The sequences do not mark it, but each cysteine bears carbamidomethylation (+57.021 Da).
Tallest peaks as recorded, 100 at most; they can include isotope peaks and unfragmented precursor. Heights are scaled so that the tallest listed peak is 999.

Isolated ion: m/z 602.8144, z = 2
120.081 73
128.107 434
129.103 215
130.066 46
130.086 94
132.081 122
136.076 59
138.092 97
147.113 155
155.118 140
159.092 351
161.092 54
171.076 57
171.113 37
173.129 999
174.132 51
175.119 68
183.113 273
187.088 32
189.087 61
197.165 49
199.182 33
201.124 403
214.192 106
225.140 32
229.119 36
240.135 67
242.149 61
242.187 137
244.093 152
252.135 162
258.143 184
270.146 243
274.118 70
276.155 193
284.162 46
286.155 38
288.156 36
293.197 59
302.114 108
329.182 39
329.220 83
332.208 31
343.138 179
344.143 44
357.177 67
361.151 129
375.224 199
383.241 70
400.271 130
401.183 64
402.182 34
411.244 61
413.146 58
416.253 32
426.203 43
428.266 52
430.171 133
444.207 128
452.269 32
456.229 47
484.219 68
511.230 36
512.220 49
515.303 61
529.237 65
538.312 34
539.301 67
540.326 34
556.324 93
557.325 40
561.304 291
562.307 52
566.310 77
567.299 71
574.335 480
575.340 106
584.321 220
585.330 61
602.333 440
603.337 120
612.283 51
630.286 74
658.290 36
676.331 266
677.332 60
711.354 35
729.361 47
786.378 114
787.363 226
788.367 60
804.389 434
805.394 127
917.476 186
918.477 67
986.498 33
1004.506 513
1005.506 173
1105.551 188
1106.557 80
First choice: VTSIQDWVQ[+0.9840]K
Match probability: 99%
Runners-up: -
Modifications: deamidation on Q9
Calculated monoisotopic mass: 1203.6136 Da
Matched intensity: 59%
Bonds covered: 9 of 9
Organism: Homo sapiens
Precursor neutral mass: 1203.614 Da
Residues the ladder does not order: none
Fragment ions: 129.103: y1-H2O, 130.086: y1-NH3, 147.113: y1, 159.092: immonium W, 161.092: internal TS-CO, 171.076: internal TS-H2O, 173.129: a2, 174.132: a2 iso1, 183.113: b2-H2O, 189.087: internal TS, 201.124: b2, 229.119: internal VQ[+0.9840], 242.149: internal IQ, 244.093: internal QD, 258.143: y2-H2O, 270.146: b3-H2O, 274.118: internal DW-CO, 276.155: y2, 286.155: internal WV, 288.156: b3, 302.114: internal DW, 329.182: internal SIQ, 357.177: internal IQD, 375.224: y3, 401.183: internal DWV, 402.182: internal DWV iso1, 430.171: internal QDW, 444.207: internal SIQD, 561.304: y4, 562.307: y4 iso1, 676.331: y5, 677.332: y5 iso1, 786.378: y6-H2O, 787.363: y6-NH3, 788.367: y6-NH3 iso1, 804.389: y6, 805.394: y6 iso1, 917.476: y7, 918.477: y7 iso1, 986.498: y8-H2O, 1004.506: y8, 1005.506: y8 iso1, 1105.551: y9, 1106.557: y9 iso1

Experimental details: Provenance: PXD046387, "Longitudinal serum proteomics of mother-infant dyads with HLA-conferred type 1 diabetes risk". Source organism: Homo sapiens. Conditions of this sample: material: serum; clinical group: HLA-conferred type 1 diabetes risk; time: time of delivery. The digestion used trypsin. Which instrument and fragmentation? Q Exactive HF and HCD.